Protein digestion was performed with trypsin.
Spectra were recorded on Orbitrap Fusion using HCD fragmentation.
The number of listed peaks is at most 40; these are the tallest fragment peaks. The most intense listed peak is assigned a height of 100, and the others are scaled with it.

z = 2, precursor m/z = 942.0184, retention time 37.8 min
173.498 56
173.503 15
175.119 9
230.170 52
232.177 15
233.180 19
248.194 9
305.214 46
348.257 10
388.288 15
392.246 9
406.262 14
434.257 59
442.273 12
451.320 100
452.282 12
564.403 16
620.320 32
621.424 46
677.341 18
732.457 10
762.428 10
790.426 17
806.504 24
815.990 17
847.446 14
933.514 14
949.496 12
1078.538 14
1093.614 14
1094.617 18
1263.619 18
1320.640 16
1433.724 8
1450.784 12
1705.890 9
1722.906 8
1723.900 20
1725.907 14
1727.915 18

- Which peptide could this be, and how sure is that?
  [TMTpro]-EGEGLGTEGQGIK[TMTpro] (99%)

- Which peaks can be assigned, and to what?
  451.320 is y1; 564.403 is y2; 621.424 is y3; 806.504 is y5; 1093.614 is y8; 434.257 is b1; 620.320 is b3; 677.341 is b4; 790.426 is b5; 847.446 is b6; 732.457 is y4-NH3; 406.262 is a1; 762.428 is a5; 933.514 is prec-NH3++; 305.214 is tag ion; 1094.617 is y8 isotope